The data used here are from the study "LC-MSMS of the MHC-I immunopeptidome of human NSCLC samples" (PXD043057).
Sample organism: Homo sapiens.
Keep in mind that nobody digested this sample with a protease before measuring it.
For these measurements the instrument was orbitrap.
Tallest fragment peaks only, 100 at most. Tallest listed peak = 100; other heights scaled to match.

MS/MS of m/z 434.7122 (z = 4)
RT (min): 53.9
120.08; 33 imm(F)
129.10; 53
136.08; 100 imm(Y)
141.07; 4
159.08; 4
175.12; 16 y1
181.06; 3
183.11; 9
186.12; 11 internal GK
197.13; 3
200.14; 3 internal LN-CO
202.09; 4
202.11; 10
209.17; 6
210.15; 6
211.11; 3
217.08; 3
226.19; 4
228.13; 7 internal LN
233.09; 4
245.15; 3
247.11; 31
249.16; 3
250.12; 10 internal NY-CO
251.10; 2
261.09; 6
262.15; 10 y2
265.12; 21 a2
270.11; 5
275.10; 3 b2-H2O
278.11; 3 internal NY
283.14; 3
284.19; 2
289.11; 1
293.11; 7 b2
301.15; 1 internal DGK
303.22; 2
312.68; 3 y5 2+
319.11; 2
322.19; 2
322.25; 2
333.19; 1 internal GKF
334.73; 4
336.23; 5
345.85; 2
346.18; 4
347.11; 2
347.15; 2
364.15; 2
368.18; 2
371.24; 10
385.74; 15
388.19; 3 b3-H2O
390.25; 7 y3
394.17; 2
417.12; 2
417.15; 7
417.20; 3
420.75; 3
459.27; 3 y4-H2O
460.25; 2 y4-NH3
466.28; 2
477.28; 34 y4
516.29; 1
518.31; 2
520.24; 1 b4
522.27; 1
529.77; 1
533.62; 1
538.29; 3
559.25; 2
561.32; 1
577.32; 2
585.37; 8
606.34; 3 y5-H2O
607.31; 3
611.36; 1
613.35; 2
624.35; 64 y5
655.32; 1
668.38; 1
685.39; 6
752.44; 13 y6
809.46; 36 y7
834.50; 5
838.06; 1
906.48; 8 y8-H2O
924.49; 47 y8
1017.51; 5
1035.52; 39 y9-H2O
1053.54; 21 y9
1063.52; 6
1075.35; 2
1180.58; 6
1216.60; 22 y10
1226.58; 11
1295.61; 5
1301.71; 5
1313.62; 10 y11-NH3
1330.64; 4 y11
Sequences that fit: {"EYLNYEDGKFSKSR": "confident, 99%"}
Formula: C77H114N20O26
Precursor mass error: -0.9 ppm
Intensity explained: 63%
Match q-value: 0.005
Species: Homo sapiens
Precursor neutral mass: 1734.820 Da